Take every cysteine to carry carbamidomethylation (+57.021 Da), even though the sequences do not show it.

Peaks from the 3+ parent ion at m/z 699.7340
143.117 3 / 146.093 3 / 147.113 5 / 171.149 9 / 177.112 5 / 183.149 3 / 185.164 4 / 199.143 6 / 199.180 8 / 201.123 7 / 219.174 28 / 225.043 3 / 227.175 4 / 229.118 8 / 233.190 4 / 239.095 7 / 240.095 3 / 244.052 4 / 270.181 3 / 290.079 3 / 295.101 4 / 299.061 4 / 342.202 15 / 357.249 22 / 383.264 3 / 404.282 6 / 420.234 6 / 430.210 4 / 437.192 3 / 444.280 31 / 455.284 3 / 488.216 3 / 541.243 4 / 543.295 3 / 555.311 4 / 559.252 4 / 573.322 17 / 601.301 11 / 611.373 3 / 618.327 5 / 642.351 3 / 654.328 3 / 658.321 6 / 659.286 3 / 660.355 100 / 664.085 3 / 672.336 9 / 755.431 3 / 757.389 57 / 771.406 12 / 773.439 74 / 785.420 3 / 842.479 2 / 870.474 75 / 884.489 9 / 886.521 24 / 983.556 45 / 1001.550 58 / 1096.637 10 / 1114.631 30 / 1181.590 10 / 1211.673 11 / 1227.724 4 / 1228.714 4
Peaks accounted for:
147.113: y1
171.149: a2
199.143: b2
199.180: int. II-CO
201.123: int. IS
227.175: int. II
229.118: int. VE
270.181: int. IK[+27.9949]
290.079: int. EC
342.202: int. ILD
357.249: y3
383.264: int. IK[+27.9949]I
430.210: int. CIK[+27.9949]
444.280: y4
455.284: int. IILD
488.216: b4
543.295: int. CIK[+27.9949]I
555.311: y5-H2O
559.252: int. ECIK[+27.9949]
573.322: y5
601.301: b5
660.355: y6
755.431: y7-H2O
757.389: b6
773.439: y7
842.479: a7
870.474: b7
886.521: y8
983.556: b8
1001.550: y9
1096.637: b9
1114.631: y10
1211.673: b10
1227.724: y11
Putative peptide: VVECIK[+27.9949]IILDLISESPIK, probability 90%
Modified residues: formylation on K6; Molecular formula: C95H165N21O29S; Mass error: -0.1 ppm; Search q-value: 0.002; Organism: Homo sapiens; Order not shown by the fragments: E3-C4, P16-I17

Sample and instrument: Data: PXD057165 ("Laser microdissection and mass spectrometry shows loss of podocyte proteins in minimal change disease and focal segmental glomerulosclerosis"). Organism of origin: Homo sapiens. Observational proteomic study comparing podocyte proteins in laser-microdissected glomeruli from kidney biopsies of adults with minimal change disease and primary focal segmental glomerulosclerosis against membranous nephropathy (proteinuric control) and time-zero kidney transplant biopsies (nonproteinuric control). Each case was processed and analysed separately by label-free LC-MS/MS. The sample: material: kidney glomeruli (laser-microdissected, FFPE biopsy); clinical group: membranous nephropathy. The digesting enzyme was trypsin. The instrument was Q Exactive.